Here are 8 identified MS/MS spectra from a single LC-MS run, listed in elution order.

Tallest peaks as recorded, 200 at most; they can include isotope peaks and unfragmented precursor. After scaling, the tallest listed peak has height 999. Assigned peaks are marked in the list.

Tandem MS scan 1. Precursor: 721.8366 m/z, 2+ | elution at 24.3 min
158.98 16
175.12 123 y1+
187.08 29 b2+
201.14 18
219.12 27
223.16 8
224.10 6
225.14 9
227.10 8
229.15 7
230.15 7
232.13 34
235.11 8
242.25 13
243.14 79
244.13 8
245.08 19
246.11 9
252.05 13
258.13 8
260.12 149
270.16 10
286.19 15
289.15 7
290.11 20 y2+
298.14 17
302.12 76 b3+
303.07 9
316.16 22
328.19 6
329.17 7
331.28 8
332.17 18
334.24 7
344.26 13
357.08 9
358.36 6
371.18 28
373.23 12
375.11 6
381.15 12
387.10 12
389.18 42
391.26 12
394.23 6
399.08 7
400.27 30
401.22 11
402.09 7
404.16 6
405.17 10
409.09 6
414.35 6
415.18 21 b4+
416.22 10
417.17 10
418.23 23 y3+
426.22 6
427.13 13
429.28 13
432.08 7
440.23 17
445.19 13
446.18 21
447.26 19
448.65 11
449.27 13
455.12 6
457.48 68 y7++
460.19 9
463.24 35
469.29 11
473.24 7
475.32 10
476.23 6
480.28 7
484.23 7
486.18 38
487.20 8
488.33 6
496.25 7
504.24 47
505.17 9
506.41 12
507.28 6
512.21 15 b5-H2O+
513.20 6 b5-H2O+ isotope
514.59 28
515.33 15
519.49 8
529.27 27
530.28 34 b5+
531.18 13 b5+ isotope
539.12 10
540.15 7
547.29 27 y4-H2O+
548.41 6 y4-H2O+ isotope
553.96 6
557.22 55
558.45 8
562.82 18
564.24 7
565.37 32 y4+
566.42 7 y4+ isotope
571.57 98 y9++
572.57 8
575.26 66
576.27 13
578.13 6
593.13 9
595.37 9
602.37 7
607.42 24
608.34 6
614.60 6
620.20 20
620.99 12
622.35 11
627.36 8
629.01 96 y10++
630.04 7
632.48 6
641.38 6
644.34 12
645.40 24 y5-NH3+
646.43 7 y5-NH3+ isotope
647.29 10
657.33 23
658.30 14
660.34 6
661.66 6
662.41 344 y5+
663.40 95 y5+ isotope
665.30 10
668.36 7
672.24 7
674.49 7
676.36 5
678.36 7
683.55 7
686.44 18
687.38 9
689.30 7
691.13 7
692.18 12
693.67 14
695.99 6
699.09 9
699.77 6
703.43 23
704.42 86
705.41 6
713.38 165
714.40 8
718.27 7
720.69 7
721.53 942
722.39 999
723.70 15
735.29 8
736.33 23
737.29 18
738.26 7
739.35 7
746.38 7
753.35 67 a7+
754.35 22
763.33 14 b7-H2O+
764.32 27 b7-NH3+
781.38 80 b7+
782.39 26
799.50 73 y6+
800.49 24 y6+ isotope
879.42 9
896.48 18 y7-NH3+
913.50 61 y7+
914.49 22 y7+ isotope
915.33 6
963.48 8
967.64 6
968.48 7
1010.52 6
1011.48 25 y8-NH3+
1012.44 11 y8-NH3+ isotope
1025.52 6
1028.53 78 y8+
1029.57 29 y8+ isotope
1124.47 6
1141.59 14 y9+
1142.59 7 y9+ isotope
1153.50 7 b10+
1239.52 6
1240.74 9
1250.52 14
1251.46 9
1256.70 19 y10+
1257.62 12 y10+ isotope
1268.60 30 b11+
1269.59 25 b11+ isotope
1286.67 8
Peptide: GEDLDNHPFKDR - firm
Monoisotopic mass: 1441.6586 Da | Observed mass: 1441.659 Da

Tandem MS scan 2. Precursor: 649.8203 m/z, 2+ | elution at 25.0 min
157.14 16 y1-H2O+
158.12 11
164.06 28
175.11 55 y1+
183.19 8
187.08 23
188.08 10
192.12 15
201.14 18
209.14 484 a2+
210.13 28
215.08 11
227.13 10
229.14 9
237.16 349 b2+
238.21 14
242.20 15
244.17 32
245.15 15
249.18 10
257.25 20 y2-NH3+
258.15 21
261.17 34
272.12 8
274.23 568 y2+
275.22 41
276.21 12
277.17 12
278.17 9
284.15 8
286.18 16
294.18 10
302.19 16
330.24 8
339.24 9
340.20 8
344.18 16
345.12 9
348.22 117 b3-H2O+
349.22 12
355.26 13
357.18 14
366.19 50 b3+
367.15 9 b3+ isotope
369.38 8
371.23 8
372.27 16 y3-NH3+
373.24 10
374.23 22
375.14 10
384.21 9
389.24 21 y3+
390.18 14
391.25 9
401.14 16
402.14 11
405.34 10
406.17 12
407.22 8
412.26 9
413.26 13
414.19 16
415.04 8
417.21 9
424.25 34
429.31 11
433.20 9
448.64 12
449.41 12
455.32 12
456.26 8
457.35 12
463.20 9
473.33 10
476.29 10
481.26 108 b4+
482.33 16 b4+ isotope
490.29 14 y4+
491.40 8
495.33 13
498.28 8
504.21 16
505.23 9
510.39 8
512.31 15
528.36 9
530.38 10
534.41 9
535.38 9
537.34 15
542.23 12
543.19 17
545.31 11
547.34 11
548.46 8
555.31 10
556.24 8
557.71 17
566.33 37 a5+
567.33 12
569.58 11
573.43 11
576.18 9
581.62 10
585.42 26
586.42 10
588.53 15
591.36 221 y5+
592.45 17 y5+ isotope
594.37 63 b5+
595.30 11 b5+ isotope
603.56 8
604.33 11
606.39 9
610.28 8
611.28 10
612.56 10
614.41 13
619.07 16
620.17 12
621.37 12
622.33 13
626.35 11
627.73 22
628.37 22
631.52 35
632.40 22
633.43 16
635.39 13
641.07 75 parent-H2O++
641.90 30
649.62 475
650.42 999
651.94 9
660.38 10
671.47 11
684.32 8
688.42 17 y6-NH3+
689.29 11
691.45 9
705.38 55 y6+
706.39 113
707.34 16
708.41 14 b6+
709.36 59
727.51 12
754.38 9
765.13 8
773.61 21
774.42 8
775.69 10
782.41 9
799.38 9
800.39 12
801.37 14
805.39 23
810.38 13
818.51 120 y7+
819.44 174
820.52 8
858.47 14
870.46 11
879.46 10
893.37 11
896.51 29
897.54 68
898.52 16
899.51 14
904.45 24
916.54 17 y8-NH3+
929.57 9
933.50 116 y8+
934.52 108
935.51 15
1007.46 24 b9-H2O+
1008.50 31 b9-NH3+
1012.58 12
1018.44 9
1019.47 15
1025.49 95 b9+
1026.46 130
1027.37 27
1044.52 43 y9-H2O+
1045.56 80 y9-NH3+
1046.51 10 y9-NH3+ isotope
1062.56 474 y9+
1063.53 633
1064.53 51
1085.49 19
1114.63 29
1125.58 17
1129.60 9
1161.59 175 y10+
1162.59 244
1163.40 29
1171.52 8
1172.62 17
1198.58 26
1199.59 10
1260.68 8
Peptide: HVEDLNTTDVR - firm
Monoisotopic mass: 1297.6262 Da | Observed mass: 1297.626 Da

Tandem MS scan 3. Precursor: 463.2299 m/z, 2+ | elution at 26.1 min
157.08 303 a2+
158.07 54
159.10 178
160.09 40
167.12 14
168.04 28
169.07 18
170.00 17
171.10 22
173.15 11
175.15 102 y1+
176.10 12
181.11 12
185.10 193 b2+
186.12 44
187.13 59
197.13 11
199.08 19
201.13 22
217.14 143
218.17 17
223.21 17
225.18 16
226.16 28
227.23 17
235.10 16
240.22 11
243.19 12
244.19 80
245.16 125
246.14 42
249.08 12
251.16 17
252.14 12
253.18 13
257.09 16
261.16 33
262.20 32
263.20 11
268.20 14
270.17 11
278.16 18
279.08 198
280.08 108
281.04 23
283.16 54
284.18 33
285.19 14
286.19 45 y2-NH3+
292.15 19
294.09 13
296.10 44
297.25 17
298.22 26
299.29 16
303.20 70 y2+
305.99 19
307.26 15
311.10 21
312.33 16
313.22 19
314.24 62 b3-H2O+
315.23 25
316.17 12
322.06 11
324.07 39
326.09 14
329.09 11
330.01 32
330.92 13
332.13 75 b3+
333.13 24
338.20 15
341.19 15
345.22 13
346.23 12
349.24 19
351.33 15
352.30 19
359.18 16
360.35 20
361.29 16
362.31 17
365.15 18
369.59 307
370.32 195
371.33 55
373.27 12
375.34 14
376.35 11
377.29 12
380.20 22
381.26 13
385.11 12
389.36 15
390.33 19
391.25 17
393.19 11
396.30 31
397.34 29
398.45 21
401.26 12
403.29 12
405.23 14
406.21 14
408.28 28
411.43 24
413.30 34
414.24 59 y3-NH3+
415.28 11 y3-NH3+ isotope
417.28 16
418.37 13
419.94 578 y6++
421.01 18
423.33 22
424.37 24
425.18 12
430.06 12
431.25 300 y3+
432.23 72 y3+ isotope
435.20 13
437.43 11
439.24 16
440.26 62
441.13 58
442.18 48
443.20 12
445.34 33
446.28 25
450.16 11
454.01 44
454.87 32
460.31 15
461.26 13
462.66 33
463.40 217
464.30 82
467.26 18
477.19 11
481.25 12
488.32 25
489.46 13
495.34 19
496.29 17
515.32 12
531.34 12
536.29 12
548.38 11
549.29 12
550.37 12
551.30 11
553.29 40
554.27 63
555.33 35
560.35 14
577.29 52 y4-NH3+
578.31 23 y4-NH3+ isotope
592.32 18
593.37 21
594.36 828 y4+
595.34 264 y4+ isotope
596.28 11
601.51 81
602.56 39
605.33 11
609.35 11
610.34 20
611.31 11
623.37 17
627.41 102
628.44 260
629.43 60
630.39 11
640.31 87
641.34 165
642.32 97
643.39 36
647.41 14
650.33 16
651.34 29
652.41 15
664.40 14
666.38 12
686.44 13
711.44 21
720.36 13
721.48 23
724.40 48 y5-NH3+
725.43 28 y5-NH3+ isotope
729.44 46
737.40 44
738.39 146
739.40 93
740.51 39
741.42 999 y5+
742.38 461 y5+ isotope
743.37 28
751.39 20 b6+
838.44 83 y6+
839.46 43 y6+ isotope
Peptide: SPFYQQR - firm
Monoisotopic mass: 924.4454 Da | Observed mass: 924.445 Da

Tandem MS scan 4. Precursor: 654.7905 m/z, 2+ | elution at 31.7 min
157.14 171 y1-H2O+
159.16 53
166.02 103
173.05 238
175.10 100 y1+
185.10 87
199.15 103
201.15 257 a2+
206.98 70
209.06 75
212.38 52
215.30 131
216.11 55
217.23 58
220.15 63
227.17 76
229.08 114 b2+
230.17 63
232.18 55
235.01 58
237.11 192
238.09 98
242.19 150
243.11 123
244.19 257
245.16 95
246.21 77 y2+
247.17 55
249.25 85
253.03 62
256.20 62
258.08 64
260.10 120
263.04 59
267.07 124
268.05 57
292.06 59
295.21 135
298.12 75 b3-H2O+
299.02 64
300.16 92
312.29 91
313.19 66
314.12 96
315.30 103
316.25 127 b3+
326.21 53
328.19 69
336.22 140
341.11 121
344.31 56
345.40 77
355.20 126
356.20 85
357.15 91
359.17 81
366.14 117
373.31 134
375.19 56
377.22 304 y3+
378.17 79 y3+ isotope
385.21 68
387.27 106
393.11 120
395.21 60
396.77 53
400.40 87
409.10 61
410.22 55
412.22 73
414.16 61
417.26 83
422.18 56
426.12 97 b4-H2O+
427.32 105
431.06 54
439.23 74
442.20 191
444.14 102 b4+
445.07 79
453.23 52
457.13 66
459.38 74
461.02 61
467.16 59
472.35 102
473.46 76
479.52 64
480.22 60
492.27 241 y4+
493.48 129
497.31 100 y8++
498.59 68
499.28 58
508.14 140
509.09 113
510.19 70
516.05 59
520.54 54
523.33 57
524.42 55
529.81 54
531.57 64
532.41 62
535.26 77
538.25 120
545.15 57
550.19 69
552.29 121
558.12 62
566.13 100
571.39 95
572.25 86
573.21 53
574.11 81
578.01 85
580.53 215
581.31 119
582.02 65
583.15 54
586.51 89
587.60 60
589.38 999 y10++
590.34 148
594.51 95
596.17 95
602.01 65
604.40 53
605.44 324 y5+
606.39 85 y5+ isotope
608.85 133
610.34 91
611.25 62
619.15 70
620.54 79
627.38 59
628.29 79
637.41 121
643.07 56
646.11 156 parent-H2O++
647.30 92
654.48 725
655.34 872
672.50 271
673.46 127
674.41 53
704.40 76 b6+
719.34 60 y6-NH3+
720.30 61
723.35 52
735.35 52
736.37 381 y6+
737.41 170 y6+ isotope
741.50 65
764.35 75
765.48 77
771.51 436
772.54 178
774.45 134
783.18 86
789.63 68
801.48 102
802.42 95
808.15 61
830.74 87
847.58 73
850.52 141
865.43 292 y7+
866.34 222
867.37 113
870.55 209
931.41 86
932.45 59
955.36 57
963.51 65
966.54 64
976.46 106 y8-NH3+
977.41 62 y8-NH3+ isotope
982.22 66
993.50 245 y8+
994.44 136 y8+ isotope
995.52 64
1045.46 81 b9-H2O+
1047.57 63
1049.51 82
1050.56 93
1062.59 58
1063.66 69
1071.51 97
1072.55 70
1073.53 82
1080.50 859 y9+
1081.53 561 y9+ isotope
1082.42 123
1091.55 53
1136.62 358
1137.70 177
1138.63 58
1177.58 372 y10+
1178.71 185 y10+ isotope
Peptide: MPSQEMIDMAR - firm
Monoisotopic mass: 1307.5672 Da | Observed mass: 1307.566 Da

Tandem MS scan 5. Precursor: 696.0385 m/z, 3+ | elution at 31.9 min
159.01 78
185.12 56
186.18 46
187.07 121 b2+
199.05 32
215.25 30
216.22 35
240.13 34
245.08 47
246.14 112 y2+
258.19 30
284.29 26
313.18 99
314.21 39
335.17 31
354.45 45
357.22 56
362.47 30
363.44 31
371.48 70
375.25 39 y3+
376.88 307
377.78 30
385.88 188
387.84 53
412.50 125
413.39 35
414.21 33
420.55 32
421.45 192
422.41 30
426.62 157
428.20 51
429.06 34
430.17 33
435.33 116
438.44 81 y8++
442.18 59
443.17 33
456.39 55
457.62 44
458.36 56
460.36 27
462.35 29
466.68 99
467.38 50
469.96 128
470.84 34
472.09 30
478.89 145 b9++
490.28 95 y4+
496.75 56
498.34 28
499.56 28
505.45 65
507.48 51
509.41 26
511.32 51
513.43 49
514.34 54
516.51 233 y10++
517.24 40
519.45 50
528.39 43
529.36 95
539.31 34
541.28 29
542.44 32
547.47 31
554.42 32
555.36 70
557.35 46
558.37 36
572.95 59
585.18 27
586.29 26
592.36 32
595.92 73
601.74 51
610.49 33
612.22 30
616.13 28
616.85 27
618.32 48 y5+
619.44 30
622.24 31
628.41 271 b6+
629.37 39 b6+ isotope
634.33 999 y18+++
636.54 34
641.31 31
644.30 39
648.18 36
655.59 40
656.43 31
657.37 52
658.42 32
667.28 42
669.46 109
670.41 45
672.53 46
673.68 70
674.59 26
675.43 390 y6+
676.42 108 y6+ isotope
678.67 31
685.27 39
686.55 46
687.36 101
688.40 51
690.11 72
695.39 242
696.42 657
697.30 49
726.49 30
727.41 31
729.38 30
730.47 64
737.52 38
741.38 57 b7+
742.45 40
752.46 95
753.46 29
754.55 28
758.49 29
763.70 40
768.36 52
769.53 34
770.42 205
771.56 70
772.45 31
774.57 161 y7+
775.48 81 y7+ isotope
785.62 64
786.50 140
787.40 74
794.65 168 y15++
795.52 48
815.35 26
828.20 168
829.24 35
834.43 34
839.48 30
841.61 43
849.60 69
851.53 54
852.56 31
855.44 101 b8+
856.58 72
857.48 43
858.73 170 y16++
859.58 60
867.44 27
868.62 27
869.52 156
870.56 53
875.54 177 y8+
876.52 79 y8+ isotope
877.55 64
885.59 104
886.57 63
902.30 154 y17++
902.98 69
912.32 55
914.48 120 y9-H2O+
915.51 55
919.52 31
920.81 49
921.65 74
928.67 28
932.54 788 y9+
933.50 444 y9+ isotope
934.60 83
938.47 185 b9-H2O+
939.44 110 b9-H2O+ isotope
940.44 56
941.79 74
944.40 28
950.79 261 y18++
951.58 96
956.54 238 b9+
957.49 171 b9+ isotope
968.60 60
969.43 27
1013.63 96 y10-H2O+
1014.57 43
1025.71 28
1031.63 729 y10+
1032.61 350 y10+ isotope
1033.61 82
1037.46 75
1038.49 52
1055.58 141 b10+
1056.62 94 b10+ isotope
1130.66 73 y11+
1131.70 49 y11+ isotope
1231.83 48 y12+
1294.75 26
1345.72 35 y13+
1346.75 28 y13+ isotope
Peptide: ADPSKELNTVVGTVGKDEVK - firm
Monoisotopic mass: 2085.0954 Da | Observed mass: 2085.094 Da

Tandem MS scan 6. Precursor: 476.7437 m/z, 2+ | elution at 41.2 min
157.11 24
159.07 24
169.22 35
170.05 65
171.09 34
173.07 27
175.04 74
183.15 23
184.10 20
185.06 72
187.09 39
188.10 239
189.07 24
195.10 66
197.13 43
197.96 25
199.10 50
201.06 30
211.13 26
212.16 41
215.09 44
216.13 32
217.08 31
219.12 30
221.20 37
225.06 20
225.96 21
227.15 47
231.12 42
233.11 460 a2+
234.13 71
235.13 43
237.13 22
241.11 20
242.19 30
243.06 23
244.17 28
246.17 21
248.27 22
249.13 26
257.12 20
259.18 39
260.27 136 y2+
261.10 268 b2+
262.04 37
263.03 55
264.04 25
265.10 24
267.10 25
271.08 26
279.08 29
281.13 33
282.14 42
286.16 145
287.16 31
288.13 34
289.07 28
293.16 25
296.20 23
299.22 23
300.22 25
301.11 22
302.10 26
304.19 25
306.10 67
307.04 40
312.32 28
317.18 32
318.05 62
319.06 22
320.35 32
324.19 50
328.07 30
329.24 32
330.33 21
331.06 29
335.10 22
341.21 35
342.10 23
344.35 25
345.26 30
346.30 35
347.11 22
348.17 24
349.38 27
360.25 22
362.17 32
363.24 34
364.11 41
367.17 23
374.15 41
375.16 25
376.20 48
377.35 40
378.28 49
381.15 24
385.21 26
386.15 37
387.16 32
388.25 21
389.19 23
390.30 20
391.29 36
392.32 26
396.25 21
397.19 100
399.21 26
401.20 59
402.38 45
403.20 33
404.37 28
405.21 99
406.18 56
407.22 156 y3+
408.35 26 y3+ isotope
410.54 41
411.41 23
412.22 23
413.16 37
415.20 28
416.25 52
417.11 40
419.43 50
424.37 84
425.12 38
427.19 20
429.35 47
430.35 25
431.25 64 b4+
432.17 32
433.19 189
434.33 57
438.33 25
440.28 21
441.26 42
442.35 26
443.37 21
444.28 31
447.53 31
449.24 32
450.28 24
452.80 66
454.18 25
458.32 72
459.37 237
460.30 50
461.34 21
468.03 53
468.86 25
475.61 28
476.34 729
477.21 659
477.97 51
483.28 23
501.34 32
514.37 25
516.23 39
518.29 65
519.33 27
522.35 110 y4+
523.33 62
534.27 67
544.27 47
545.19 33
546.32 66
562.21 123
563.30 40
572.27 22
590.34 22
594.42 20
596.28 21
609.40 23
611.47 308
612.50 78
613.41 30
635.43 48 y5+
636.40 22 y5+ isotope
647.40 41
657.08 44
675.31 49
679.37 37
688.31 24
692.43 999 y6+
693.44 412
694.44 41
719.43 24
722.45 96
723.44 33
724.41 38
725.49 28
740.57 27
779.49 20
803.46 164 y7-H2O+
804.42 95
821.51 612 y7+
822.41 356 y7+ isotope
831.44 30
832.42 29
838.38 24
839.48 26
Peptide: MEGLDFIK - firm
Monoisotopic mass: 951.4736 Da | Observed mass: 951.473 Da

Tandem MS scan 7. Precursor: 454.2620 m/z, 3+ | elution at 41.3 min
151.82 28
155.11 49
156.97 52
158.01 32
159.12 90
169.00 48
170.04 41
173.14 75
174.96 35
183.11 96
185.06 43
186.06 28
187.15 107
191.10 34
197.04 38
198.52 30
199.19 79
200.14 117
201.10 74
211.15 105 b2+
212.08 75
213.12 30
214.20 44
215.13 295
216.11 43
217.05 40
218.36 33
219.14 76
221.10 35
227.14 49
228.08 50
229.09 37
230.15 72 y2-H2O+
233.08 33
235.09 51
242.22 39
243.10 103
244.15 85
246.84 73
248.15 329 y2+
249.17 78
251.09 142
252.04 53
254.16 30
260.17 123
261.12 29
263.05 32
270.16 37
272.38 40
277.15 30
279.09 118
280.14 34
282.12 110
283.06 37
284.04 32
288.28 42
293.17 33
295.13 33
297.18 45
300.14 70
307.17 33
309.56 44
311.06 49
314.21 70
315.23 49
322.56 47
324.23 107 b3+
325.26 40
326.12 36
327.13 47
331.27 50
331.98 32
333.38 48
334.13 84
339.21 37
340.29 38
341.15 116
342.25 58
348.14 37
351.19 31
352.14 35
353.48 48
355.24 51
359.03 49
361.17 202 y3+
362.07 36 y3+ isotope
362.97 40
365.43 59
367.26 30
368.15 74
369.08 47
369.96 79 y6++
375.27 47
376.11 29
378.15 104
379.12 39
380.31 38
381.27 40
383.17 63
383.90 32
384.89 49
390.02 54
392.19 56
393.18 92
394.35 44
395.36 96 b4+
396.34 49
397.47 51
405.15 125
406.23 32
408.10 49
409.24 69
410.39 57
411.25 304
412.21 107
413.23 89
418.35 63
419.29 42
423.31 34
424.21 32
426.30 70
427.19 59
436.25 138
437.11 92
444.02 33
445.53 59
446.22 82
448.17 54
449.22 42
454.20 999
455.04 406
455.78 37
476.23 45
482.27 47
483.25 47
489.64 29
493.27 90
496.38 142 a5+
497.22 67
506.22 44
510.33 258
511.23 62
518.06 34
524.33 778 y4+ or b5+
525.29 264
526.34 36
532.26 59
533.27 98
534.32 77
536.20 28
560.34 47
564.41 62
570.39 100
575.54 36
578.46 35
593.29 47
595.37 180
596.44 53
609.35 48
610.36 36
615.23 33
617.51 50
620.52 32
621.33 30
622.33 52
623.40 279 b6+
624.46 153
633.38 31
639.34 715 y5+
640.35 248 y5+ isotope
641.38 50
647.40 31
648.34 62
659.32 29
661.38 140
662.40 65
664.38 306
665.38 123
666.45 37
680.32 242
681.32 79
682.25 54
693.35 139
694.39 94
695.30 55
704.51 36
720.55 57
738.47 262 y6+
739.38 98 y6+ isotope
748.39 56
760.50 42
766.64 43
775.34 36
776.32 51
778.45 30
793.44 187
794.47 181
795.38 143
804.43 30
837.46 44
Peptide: IPIAEVVDYITK - firm
Monoisotopic mass: 1359.7650 Da | Observed mass: 1359.764 Da

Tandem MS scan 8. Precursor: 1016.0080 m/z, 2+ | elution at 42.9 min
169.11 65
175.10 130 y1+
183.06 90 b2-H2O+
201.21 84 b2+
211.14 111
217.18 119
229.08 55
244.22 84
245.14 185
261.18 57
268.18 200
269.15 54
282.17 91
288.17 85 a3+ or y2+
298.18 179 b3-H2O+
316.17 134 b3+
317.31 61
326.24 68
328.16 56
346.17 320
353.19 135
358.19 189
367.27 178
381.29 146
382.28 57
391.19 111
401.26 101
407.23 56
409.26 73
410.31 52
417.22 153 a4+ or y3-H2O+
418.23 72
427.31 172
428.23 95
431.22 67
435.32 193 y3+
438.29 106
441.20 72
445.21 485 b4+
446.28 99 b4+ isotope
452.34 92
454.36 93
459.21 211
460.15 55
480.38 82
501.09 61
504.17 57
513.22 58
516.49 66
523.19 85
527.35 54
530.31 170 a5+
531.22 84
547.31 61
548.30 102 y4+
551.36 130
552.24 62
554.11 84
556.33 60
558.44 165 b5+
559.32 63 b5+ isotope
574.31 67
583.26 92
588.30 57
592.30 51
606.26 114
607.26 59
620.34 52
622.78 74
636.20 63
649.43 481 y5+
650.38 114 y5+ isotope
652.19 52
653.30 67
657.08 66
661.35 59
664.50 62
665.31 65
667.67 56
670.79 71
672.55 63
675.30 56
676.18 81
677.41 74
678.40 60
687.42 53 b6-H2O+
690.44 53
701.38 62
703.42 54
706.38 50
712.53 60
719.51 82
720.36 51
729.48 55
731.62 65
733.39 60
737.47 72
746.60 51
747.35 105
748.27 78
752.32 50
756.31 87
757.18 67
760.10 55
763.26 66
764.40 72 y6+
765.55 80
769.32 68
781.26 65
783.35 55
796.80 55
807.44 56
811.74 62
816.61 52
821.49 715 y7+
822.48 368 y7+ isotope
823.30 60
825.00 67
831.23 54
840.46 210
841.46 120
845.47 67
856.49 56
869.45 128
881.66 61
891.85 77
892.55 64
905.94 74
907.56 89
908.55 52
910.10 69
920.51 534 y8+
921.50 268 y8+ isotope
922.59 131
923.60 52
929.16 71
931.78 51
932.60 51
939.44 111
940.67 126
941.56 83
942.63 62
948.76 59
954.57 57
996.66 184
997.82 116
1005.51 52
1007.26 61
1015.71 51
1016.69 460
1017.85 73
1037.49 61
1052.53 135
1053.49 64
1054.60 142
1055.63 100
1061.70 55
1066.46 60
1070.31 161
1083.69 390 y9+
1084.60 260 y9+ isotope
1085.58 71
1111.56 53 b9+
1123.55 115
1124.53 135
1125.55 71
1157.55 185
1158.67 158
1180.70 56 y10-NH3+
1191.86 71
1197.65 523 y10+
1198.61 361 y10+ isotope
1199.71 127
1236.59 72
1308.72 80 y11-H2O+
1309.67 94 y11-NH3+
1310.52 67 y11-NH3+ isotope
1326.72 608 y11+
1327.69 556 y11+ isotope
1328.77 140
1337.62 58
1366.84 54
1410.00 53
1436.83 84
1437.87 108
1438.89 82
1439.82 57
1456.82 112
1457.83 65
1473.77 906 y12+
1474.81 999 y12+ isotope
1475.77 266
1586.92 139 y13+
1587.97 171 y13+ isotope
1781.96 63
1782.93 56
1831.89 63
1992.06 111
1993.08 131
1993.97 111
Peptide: VTDEIFENYVGDTLFLR - firm
Monoisotopic mass: 2029.9997 Da | Observed mass: 2030.001 Da

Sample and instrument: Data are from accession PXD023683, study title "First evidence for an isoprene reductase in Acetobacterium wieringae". Recorded for this sample: organism: enrichment culture (Acetobacterium wieringae and Comamonas sp.); material: cells; medium: H2/bicarbonate minimal medium; treatment: isoprene; time: 10 days. The proteins were cleaved with trypsin. Recorded with HCD fragmentation (instrument: Orbitrap Fusion Lumos). Low-resolution MS/MS; allow 0.5 m/z on fragment masses.